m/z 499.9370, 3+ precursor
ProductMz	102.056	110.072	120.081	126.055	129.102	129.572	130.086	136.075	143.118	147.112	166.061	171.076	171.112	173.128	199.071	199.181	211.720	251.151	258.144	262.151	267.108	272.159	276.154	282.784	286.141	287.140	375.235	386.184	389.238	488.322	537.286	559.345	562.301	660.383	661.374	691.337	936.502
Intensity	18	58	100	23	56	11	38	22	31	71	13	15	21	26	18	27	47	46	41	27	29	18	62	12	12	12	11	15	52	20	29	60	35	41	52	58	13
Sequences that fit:
* [Gln->pyro-Glu]-QSIIHEFTGLLEK (0.99)
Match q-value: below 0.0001
Source protein: Coproheme decarboxylase (chdC, P39645)
Taxon: Bacillus subtilis
Order not fixed by the main ion series: Q1-S2, G9-L10
Fragment annotation:
- 102.056: imm. E
- 110.072: imm. H
- 120.081: imm. F
- 129.102: y_1-H2O+
- 130.086: y_1-NH3+
- 143.118: int GL-CO
- 147.112: y_1+
- 171.076: a_2+
- 171.112: int GL
- 199.071: b_2+
- 251.151: int IH
- 258.144: y_2-H2O+
- 267.108: int HE
- 272.159: int TGL
- 276.154: y_2+
- 389.238: y_3+
- 537.286: y_9++
- 559.345: y_5+
- 562.301: b_5+
- 660.383: y_6+
- 691.337: b_6+
- 936.502: y_8+

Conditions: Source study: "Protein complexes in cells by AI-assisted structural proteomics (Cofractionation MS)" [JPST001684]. Organism: Bacillus subtilis subsp. subtilis str. 168. Protein digestion was performed with trypsin. Instrument for these spectra: Q Exactive.